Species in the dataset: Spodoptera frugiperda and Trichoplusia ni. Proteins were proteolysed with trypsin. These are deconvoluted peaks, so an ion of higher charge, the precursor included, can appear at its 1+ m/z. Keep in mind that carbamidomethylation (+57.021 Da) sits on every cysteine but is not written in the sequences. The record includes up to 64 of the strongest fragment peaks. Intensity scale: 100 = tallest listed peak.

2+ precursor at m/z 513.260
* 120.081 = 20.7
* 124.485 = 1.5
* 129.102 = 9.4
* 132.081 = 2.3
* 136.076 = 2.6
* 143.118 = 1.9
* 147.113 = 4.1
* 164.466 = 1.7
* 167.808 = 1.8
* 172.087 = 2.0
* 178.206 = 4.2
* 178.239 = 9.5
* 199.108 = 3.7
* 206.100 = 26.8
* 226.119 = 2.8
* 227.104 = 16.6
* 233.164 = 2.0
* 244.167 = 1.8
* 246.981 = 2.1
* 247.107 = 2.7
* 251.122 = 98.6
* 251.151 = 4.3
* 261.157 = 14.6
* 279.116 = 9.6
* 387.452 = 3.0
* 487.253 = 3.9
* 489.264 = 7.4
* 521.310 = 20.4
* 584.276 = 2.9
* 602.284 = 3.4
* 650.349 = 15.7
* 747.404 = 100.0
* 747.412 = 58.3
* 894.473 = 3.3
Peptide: MFPEFLNK
Assignment confidence: 99%
Elemental formula: C49H72N10O12S | Bonds covered: 6 of 7 | Protein: Nuclear pore complex protein (LOC113505821, A0A7E5WVA0) | Location: 635-642 | Protein's organism: Trichoplusia ni
Labelled peaks: 147.11 = y1; 261.16 = y2; 521.31 = y4; 650.35 = y5; 747.40 = y6; 894.47 = y7; 279.12 = b2; 129.10 = y1-H2O; 251.12 = a2; 199.11 = PE-CO internal; 227.10 = PE internal; 487.25 = PEFL internal; 120.08 = immonium F